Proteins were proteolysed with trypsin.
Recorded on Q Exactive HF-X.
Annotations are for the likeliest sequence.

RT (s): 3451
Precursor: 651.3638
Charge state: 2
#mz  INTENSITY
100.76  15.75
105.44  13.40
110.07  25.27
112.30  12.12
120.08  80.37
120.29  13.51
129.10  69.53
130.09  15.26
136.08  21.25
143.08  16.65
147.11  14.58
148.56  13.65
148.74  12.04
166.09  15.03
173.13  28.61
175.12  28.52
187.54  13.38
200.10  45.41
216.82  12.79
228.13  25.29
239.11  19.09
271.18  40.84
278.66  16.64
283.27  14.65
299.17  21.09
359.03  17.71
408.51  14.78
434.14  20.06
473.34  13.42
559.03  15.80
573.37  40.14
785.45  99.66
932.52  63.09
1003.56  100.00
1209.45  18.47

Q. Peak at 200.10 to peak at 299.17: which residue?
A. Subtraction gives 99.07, which matches the residue mass of valine (V) (99.07).

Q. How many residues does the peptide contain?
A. 13 residues in total.

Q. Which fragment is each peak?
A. 175.12 -> y1 +R; 573.37 -> y5; 785.45 -> y7 +PD; 932.52 -> y8 +F; 1003.56 -> y9 +A; 143.08 -> b2 +AA; 200.10 -> b3 +G; 299.17 -> b4 +V; 271.18 -> a4; 228.13 -> internal-AGV; 120.08 -> imm F

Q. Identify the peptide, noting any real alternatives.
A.
- AAGVAFPDALLTR	confident, 99%